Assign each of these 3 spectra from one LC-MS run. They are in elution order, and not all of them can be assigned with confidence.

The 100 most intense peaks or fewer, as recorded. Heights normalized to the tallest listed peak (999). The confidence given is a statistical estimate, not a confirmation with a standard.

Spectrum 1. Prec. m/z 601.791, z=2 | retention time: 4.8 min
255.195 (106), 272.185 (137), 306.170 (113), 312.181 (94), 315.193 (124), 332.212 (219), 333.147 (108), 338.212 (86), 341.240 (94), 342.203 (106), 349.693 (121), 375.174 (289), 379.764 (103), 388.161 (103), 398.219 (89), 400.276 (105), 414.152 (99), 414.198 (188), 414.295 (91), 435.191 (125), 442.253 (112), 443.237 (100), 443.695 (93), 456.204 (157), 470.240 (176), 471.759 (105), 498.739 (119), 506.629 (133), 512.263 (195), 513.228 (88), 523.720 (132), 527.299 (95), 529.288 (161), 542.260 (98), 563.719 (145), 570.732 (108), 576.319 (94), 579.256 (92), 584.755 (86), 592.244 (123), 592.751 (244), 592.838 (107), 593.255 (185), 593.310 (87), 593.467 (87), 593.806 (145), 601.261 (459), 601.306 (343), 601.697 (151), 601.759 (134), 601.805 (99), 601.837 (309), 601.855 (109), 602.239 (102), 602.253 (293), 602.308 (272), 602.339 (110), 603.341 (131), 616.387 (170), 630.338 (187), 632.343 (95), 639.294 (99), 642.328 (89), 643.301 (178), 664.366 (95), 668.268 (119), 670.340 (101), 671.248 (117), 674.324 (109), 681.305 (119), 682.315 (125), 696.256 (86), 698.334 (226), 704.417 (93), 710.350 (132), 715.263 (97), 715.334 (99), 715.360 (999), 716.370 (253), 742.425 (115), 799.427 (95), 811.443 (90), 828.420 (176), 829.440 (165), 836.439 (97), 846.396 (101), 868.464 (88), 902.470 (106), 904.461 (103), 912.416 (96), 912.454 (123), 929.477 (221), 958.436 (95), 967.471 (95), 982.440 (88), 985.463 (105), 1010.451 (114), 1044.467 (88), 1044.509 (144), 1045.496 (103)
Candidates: no reliable match

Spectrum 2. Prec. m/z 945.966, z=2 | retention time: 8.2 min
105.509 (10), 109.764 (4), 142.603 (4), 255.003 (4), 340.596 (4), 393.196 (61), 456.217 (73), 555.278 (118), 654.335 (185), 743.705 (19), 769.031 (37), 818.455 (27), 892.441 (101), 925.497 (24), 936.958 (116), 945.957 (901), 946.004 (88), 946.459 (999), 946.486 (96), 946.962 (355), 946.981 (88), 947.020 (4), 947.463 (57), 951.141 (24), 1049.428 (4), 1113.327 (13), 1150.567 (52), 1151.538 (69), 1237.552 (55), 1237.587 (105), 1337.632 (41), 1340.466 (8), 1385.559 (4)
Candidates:
1. C[Carbamidomethyl]PTPVVSPPSTNPPSEPK (0.60)
Annotated peaks: y11 at 1150.567, b6 at 654.335, b12 at 1237.587, precursor-H2O^2 at 936.958

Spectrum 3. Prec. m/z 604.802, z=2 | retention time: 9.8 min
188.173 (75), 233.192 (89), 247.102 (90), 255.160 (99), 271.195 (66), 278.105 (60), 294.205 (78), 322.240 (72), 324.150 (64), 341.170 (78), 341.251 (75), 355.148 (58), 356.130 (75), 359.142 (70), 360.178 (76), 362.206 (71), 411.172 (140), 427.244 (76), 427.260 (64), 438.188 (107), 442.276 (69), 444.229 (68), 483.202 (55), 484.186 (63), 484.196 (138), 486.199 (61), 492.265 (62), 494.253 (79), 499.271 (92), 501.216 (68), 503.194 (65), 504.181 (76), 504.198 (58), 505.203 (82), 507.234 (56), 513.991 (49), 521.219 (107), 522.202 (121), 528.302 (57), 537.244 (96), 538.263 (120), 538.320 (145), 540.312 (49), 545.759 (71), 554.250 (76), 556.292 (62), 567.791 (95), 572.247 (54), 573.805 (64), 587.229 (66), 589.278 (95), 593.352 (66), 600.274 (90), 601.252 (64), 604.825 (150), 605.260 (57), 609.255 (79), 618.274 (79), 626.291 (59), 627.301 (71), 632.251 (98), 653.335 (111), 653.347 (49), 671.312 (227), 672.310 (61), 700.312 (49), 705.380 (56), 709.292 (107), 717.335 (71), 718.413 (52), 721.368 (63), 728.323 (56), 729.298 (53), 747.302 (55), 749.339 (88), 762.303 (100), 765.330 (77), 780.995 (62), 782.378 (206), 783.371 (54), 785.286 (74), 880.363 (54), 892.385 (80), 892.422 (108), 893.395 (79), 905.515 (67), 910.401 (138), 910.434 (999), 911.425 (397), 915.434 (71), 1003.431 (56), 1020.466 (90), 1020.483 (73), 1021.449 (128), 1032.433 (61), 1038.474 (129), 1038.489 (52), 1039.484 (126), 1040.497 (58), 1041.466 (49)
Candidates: unidentified

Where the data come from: Origin (species): Mus musculus. Conditions of this sample: method: nanoLC-MS/MS, timsTOF Pro. Protease: trypsin.